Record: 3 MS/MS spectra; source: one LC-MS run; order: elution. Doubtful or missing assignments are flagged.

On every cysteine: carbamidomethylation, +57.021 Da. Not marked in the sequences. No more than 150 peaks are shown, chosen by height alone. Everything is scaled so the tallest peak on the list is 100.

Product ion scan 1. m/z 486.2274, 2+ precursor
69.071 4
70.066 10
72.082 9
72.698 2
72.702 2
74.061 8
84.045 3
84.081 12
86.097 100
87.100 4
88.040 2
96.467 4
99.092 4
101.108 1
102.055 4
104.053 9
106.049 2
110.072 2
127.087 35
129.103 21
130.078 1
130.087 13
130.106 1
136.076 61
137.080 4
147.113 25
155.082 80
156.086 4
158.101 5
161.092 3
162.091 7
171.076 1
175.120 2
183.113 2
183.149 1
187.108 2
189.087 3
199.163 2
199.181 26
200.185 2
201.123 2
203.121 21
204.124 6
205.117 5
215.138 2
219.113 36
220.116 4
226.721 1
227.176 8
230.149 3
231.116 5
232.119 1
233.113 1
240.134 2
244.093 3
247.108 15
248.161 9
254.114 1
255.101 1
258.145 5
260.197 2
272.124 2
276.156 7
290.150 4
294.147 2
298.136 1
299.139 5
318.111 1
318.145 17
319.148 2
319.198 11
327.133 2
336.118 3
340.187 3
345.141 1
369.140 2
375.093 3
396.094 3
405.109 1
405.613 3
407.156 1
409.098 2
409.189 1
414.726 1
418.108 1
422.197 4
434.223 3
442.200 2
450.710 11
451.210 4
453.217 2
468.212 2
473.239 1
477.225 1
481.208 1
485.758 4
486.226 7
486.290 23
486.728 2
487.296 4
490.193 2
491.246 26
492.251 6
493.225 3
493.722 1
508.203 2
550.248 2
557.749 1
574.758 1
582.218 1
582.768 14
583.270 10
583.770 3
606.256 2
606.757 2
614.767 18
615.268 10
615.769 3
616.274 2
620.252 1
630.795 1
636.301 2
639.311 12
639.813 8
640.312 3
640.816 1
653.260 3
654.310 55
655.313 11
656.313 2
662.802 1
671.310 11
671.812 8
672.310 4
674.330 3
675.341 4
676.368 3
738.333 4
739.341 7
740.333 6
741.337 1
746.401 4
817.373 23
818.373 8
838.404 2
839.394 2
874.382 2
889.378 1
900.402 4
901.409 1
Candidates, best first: no peptide assigned
Measured neutral mass: 970.440 Da

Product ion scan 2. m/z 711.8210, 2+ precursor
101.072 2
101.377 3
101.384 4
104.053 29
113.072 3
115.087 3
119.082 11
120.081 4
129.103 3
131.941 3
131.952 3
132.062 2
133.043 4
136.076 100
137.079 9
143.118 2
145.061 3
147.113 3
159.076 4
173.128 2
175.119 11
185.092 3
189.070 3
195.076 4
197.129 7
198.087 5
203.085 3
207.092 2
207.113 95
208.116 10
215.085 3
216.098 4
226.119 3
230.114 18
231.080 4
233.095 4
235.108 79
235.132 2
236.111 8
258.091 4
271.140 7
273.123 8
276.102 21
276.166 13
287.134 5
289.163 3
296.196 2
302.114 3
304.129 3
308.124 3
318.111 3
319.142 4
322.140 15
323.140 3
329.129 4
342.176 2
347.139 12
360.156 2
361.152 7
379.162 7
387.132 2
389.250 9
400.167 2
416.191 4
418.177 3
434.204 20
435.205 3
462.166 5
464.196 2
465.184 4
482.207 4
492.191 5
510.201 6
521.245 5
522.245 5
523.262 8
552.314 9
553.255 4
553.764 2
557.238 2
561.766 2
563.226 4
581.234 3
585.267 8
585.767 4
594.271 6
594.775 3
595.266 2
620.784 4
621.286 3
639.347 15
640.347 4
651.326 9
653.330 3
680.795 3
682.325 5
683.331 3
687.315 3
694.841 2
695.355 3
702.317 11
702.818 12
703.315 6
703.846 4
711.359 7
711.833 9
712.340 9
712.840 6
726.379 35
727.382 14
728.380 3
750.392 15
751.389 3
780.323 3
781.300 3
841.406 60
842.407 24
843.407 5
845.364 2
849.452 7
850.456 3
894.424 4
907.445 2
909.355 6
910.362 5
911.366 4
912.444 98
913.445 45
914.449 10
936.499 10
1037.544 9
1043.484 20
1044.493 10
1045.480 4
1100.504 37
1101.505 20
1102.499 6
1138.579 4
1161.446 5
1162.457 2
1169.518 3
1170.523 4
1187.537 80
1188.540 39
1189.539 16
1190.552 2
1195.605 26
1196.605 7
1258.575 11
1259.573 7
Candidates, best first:
- YASGMADSSYITR as its M+1 isotope, probability 0.90
PTMs: none
Formula: C60H92N16O22S
Intensity explained: 73%
Cleavages seen: 12 of 12
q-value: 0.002
Taxon: Pristionchus pacificus
Measured neutral mass: 1421.627 Da (M+1 peak)
Fragment annotation: imm. M (104.053) | imm. Y (136.076) | imm. Y iso1 (137.079) | int. SG (145.061) | int. AS (159.076) | y1 (175.119) | int. GM (189.070) | int. ASG-H2O (198.087) | int. MA (203.085) | a2 (207.113) | a2 iso1 (208.116) | int. ASG (216.098) | b2 (235.108) | b2 iso1 (236.111) | int. SGM-H2O (258.091) | int. SGM (276.102) | y2 (276.166) | b3-H2O (304.129) | int. MAD (318.111) | b3 (322.140) | int. ASGM (347.139) | b4-H2O (361.152) | b4 (379.162) | y3 (389.250) | a5 (482.207) | b5-H2O (492.191) | b5 (510.201) | y9^2 (522.245) | y4 (552.314) | b6-H2O (563.226) | b6 (581.234) | y11-H2O^2 (585.267) | y11-H2O^2 iso1 (585.767) | y11^2 (594.271) | y11^2 iso1 (594.775) | y12-H2O^2 (620.784) | y12-H2O^2 iso1 (621.286) | y5 (639.347) | y5 iso1 (640.347) | parent-H2O^2 (702.317) | parent-H2O^2 iso1 (702.818) | parent-H2O^2 iso2 (703.315) | y6 (726.379) | y6 iso1 (727.382) | y6 iso2 (728.380) | y7 (841.406) | y7 iso1 (842.407) | y7 iso2 (843.407) | y8-H2O (894.424) | y8 (912.444) | y8 iso1 (913.445) | y8 iso2 (914.449) | y9 (1043.484) | y9 iso1 (1044.493) | y10 (1100.504) | y10 iso1 (1101.505) | y10 iso2 (1102.499) | y11-H2O (1169.518) | y11-H2O iso1 (1170.523) | y11 (1187.537) | y11 iso1 (1188.540) | y11 iso2 (1189.539) | y11 iso3 (1190.552) | y12 (1258.575) | y12 iso1 (1259.573)

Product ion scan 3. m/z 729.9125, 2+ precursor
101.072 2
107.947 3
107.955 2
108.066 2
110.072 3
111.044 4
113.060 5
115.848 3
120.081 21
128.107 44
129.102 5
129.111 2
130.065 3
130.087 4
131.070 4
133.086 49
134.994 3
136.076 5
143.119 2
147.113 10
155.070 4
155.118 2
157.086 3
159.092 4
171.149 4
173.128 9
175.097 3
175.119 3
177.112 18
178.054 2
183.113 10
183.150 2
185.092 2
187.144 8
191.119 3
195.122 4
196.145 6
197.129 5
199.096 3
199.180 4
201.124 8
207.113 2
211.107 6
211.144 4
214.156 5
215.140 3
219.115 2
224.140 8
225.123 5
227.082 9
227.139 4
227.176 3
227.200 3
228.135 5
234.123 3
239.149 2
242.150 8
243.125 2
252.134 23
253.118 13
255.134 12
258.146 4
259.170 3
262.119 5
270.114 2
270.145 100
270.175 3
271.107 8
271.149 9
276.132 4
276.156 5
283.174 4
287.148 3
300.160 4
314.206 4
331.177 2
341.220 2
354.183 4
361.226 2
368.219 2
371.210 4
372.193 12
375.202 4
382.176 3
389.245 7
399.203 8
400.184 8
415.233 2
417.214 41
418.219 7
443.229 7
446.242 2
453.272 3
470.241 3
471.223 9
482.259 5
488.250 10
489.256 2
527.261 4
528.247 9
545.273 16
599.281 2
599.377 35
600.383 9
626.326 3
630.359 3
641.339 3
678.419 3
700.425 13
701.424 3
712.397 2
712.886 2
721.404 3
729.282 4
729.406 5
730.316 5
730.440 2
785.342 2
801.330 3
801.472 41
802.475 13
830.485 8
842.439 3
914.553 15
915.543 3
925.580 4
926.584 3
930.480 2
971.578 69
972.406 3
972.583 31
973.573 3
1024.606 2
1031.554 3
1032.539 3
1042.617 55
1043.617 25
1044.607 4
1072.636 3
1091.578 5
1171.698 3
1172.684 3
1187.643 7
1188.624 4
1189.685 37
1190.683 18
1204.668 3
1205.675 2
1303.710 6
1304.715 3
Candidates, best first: none found
Measured neutral mass: 1457.810 Da

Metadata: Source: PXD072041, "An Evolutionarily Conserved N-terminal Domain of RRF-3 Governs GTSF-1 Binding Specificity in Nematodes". The study's record names Caenorhabditis briggsae and Pristionchus pacificus. Experimental condition: material: whole animals (gravid adults); genotype: wild type; treatment: IgG control (rabbit IgG); time: adult; extract: immunoprecipitation. The protein sample was treated with trypsin for digestion. Peptides were fragmented with HCD and the spectra were recorded on Q Exactive Plus.